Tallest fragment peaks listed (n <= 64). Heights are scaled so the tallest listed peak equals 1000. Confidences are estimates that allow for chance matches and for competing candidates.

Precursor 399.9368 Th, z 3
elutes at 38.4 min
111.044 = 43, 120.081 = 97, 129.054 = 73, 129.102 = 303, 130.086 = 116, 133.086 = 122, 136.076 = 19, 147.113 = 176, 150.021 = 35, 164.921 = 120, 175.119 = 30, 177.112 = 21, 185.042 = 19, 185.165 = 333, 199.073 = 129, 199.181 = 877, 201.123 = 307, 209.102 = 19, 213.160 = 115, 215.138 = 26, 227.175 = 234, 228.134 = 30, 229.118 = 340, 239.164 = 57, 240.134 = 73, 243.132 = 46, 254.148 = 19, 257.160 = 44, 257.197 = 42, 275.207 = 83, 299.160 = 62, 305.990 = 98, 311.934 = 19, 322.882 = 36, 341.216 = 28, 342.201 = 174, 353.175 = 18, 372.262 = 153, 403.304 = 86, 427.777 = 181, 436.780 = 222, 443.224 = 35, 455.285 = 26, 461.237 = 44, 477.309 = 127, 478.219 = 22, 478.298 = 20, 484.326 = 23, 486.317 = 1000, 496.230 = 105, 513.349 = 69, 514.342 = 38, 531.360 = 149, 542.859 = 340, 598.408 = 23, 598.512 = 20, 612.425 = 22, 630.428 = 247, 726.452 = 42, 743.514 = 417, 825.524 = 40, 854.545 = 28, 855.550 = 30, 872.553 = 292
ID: LLVELVQKKK [almost certain, 99%]
Monoisotopic mass: 1196.7856 Da; Precursor error: +2.4 ppm; Matched intensity: 82%; Protein match: DnaJ homolog subfamily C member 1 (DNAJC1, Q96KC8); Residues: 541-550; Precursor neutral mass: 1196.789 Da; Residues whose order the peaks leave open: none
Ions assigned:
111.044 = 43 "?", 120.081 = 97 "?", 129.054 = 73 "?", 129.102 = 303 "y1-H2O", 130.086 = 116 "y1-NH3", 133.086 = 122 "?", 136.076 = 19 "?", 147.113 = 176 "y1", 150.021 = 35 "?", 164.921 = 120 "?", 175.119 = 30 "?", 177.112 = 21 "?", 185.042 = 19 "?", 185.165 = 333 "internal LV-CO", 199.073 = 129 "?", 199.181 = 877 "a2", 201.123 = 307 "internal VE-CO", 209.102 = 19 "?", 213.160 = 115 "internal LV", 215.138 = 26 "internal EL-CO", 227.175 = 234 "b2", 228.134 = 30 "internal VQ", 229.118 = 340 "internal VE", 239.164 = 57 "?", 240.134 = 73 "?", 243.132 = 46 "internal EL", 254.148 = 19 "?", 257.160 = 44 "internal QK", 257.197 = 42 "y2-H2O", 275.207 = 83 "y2", 299.160 = 62 "?", 305.990 = 98 "?", 311.934 = 19 "?", 322.882 = 36 "?", 341.216 = 28 "internal LVQ", 342.201 = 174 "internal LVE", 353.175 = 18 "?", 372.262 = 153 "y6^2", 403.304 = 86 "y3", 427.777 = 181 "y7-H2O^2", 436.780 = 222 "y7^2", 443.224 = 35 "?", 455.285 = 26 "b4", 461.237 = 44 "?", 477.309 = 127 "y8-H2O^2", 478.219 = 22 "?", 478.298 = 20 "?", 484.326 = 23 "internal VQKK", 486.317 = 1000 "y8^2", 496.230 = 105 "?", 513.349 = 69 "y4-H2O", 514.342 = 38 "y4-NH3", 531.360 = 149 "y4", 542.859 = 340 "y9^2", 598.408 = 23 "?", 598.512 = 20 "?", 612.425 = 22 "?", 630.428 = 247 "y5", 726.452 = 42 "?", 743.514 = 417 "y6", 825.524 = 40 "?", 854.545 = 28 "y7-H2O", 855.550 = 30 "y7-H2O iso1", 872.553 = 292 "y7"

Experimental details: Organism of origin: Homo sapiens. Protease for the digest: trypsin. The experiment used HCD for fragmentation.